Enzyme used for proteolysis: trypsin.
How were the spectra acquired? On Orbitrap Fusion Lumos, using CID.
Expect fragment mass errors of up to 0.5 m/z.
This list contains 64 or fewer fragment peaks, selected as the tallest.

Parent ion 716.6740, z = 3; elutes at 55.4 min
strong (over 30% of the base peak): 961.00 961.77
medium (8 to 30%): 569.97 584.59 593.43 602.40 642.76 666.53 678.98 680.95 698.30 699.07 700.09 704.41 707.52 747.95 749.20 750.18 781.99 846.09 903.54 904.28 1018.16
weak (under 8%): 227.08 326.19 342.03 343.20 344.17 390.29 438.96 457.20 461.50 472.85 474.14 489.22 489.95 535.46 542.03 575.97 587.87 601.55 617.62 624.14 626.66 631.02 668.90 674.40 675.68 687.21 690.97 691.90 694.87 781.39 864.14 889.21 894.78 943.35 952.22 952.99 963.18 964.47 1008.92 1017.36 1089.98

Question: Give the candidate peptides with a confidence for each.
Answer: ILDDEYDVTTAHTAEEGLR (confidence 0.99)

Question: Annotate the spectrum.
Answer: 227.08 (b2); 474.14 (y4); 593.43 (y11^2); 642.76 (y12^2); 674.40 (y6); 749.20 (b6); 781.99 (y14^2); 904.28 (y16^2); 961.77 (y17^2); 1018.16 (y18^2)

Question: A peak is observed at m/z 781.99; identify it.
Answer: m/z 781.99 is y14^2: the last 14 residues (YDVTTAHTAEEGLR), charge 2+.

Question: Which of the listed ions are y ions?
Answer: y4, y6, y11, y12, y14, y16, y17 and y18.

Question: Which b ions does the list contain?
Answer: b2 and b6.

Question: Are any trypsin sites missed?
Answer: No site was missed.